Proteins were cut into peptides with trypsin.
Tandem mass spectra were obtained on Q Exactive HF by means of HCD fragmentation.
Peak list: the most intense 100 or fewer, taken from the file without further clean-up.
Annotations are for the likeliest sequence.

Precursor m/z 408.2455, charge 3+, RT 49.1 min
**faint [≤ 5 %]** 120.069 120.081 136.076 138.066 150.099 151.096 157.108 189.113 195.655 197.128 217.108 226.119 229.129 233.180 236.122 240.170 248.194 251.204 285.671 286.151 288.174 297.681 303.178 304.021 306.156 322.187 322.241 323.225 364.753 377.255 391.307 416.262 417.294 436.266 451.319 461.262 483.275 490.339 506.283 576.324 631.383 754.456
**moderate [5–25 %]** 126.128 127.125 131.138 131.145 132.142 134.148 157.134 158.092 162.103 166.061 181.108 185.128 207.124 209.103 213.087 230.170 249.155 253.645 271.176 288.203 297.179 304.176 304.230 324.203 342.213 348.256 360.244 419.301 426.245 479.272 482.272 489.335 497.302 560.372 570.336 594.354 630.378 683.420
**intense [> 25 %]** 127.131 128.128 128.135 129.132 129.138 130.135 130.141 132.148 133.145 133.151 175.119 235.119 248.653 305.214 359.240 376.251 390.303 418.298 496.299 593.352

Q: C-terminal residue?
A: Arginine (R).

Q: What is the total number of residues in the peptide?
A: The peptide is 8 residues long.

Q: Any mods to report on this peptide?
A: The answer is yes: a TMTpro tag on the N-terminus.

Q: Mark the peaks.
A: 175.119 y1 +R; 288.203 y2 +L; 359.240 y3 +A; 496.299 y4 +H; 248.653 y4(2+); 593.352 y5 +P; 297.179 y5(2+); 418.298 b1 +[TMTpro]-I; 630.378 b3 +PD; 157.108 y1-H2O; 158.092 y1-NH3; 271.176 y2-NH3; 342.213 y3-NH3; 479.272 y4-NH3; 576.324 y5-NH3; 390.303 a1; 157.134 internal AL-CO; 181.108 internal HA-CO; 185.128 internal AL; 207.124 internal PH-CO; 209.103 internal HA; 213.087 internal PD; 235.119 internal PH; 306.156 internal PHA; 322.187 internal HAL; 305.214 cleaved tag; 126.128 reporter; 127.125 reporter; 127.131 reporter; 128.128 reporter; 128.135 reporter; 129.132 reporter; 129.138 reporter; 130.135 reporter; 130.141 reporter; 131.138 reporter; 131.145 reporter; 132.142 reporter; 132.148 reporter; 133.145 reporter; 133.151 reporter; 134.148 reporter; 236.122 internal PH 13C; 249.155 y4(2+) 13C; 297.681 y5(2+) 13C; 360.244 y3 13C; 391.307 a1 13C; 419.301 b1 13C; 497.302 y4 13C; 594.354 y5 13C; 631.383 b3 13C

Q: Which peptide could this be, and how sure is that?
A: [TMTpro]-IPDPHALR
Certainty: 99%